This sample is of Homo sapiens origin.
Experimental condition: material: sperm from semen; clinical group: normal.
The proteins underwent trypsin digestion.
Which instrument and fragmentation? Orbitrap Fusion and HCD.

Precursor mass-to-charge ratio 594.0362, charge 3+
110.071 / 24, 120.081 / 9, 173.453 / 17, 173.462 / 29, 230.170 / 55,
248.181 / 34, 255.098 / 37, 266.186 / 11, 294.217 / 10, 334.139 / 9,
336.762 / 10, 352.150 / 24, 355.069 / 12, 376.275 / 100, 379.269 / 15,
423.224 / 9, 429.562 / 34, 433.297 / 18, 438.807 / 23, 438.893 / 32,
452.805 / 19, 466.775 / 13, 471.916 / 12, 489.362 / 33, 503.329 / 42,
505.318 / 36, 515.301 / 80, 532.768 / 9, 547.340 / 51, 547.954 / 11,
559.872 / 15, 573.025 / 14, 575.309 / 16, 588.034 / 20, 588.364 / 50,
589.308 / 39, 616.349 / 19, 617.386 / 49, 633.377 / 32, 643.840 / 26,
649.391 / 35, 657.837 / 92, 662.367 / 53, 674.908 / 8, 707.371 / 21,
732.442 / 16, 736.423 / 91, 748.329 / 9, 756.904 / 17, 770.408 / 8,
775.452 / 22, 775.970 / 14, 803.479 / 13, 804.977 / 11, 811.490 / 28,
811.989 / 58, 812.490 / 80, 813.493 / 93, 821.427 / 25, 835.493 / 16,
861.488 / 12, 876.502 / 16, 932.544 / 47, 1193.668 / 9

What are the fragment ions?
376.275 is y1, 433.297 is y2, 547.340 is y3, 662.367 is y4, 775.452 is y5, 876.502 is y6, 1193.668 is y9, 294.217 is b1 2+, 379.269 is b3 2+, 452.805 is b4 2+, 503.329 is b5 2+, 559.872 is b6 2+, 617.386 is b7 2+, 588.034 is precursor-H2O 3+, 588.364 is precursor-NH3 3+, 120.081 is F immonium, 230.170 is cleaved tag

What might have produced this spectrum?
(tmt)-K(tmt)LGFTIDNGK(tmt), very strong